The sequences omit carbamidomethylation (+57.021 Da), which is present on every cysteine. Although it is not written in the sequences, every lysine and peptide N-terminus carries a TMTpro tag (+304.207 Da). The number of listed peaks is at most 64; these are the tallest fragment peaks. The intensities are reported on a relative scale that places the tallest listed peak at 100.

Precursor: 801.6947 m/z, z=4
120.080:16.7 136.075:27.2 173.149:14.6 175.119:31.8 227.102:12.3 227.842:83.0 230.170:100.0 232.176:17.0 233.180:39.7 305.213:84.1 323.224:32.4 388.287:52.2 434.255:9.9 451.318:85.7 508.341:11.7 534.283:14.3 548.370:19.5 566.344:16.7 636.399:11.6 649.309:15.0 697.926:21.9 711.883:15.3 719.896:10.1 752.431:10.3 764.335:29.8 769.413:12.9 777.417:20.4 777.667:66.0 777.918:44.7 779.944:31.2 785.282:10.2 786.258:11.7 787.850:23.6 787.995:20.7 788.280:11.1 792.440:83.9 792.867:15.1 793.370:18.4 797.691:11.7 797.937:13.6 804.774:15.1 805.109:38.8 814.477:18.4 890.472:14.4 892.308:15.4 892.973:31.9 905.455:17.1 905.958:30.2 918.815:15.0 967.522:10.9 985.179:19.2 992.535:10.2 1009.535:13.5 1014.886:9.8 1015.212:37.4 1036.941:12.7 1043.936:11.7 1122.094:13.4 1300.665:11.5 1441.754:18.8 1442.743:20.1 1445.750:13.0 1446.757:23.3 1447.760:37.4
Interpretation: NDDDQKIEQDGIKPEDK
How sure: highly likely
Calculated mass: 3202.7464 Da; Matched intensity: 28%; Bonds covered: 7 of 16; Source protein: Neuromodulin (GAP43, P17677); Species: Homo sapiens; Observed mass: 3202.750 Da
Peaks accounted for:
451.32,y1 +K
566.34,y2 +D
792.44,y4 +PE
697.93,y7++ +GIK
534.28,b2 +ND
649.31,b3 +D
764.34,b4 +D
905.46,b10++
804.77,b13+++ +GIK
305.21,cleaved tag
805.11,b13+++ M+1
905.96,b10++ M+1

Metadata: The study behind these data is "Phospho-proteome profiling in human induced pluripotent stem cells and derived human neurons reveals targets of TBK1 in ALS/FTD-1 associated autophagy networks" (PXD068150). The sample was obtained from Homo sapiens. Recorded for this sample: method: TMTpro 18-plex, Orbitrap HCD MS2. The sample was digested using trypsin. The data were collected using HCD fragmentation.